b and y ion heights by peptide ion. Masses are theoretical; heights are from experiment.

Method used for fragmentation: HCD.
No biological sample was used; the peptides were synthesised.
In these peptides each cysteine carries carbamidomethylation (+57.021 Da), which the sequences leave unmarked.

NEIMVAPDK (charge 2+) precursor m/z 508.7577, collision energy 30
147.113 10 y1
244.093 84 b2
262.140 8 y2
330.673 3 y6²⁺
357.177 37 b3
359.193 100 y3
430.230 60 y4
488.217 4 b4
529.298 39 y5
660.339 92 y6
773.423 71 y7
870.403 1 b8
902.465 4 y8

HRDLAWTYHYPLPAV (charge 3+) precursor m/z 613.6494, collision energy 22
118.086 10 y1
189.123 2 y2
286.176 33 y3
390.201 1 b6²⁺
590.786 2 b9²⁺
593.315 1 b5
672.318 9 b10²⁺
720.844 3 b11²⁺
777.386 100 b12²⁺
779.395 1 b6
825.912 1 b13²⁺
861.431 37 b14²⁺

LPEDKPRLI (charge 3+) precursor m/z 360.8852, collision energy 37
132.102 5 y1
245.186 2 y2
313.721 3 y5²⁺
401.287 14 y3
484.282 3 y8²⁺
498.340 100 y4
626.435 83 y5
741.462 41 y6
836.462 3 b7
870.504 45 y7

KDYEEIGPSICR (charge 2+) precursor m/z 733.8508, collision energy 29
175.119 6 y1
244.129 14 b2
335.150 6 y2
407.193 8 b3
448.234 2 y3
535.266 2 y4
536.235 7 b4
632.318 28 y5
665.278 14 b5
689.340 100 y6
778.362 20 b6
802.424 42 y7
835.383 6 b7
931.467 34 y8
1060.509 25 y9
1132.552 2 b10
1223.573 36 y10
1292.583 1 b11
1338.599 41 y11

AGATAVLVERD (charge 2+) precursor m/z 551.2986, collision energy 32
129.066 13 b2
134.045 1 y1
200.103 20 b3
290.146 10 y2
301.151 19 b4
316.174 1 y5²⁺
365.708 1 y6²⁺
372.188 20 b5
401.227 1 y7²⁺
419.188 20 y3
451.751 1 y8²⁺
471.256 8 b6
484.780 1 b10²⁺
518.257 47 y4
584.340 3 b7
631.341 100 y5
683.409 1 b8
730.409 78 y6
801.446 50 y7
902.494 23 y8
973.531 3 y9
1030.553 3 y10

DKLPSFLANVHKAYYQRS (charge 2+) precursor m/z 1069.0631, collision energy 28
244.129 7 b2
262.151 2 y2
357.213 9 b3
390.210 2 y3
454.266 1 b4
541.298 1 b5
553.273 4 y4
688.366 4 b6
716.336 5 y5
725.383 1 y12²⁺
787.373 11 y6
798.918 2 y13²⁺
801.451 4 b7
842.434 2 y14²⁺
872.488 2 b8
890.960 100 y15²⁺
915.468 8 y7
947.502 22 y16²⁺
986.531 1 b9
1011.550 20 y17²⁺
1016.542 5 b17²⁺
1052.527 14 y8
1085.599 3 b10
1151.596 4 y9
1222.658 3 b11
1265.639 4 y10
1336.676 7 y11
1350.753 2 b12
1449.760 3 y12
1596.828 1 y13

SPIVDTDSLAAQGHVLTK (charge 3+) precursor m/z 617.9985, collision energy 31
147.113 95 y1
185.092 96 b2
248.160 50 y2
298.176 95 b3
361.245 32 y3
391.730 15 y7²⁺
397.245 19 b4
427.248 33 y8²⁺
460.313 25 y4
462.767 36 y9²⁺
512.271 20 b5
562.825 19 y11²⁺
620.338 18 y12²⁺
654.393 65 y6
670.862 23 y13²⁺
728.376 77 y14²⁺
777.910 92 y15²⁺
782.452 61 y7
815.378 46 b8
834.452 54 y16²⁺
853.489 100 y8
924.526 93 y9

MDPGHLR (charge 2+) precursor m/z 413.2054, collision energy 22
175.119 2 y1
247.075 14 b2
288.203 1 y2
290.172 100 y5²⁺
347.685 6 y6²⁺
425.262 2 y3
482.283 4 y4
579.336 37 y5
694.363 5 y6